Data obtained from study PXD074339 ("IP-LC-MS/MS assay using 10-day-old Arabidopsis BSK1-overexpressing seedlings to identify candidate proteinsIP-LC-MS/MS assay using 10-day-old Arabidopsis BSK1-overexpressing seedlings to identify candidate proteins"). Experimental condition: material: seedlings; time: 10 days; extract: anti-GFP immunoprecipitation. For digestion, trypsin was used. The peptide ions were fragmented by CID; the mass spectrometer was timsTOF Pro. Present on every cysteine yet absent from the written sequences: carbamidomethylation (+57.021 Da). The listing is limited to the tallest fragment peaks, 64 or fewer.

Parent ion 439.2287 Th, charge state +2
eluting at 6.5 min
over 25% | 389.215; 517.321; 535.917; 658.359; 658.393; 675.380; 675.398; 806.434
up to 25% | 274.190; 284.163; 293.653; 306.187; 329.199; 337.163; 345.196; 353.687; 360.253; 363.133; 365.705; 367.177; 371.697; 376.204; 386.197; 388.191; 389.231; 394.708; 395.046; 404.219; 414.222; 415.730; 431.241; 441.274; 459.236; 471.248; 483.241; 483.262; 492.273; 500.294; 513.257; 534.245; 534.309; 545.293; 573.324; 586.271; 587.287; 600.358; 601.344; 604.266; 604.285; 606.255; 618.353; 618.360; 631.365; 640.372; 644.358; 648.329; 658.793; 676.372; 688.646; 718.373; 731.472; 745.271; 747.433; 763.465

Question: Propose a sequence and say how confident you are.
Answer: AMGTKDVR
Reliability: secure

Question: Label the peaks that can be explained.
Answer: 274.190 -> y2 | 389.215 -> y3 | 517.321 -> y4 | 618.360 -> y5 | 675.380 -> y6 | 806.434 -> y7 | 604.285 -> b6 | 500.294 -> y4-NH3 | 600.358 -> y5-H2O | 601.344 -> y5-NH3 | 658.359 -> y6-NH3 | 394.708 -> y7-H2O++ | 471.248 -> b5-H2O | 586.271 -> b6-H2O

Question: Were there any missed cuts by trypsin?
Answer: Number missed: 1, directly after K5.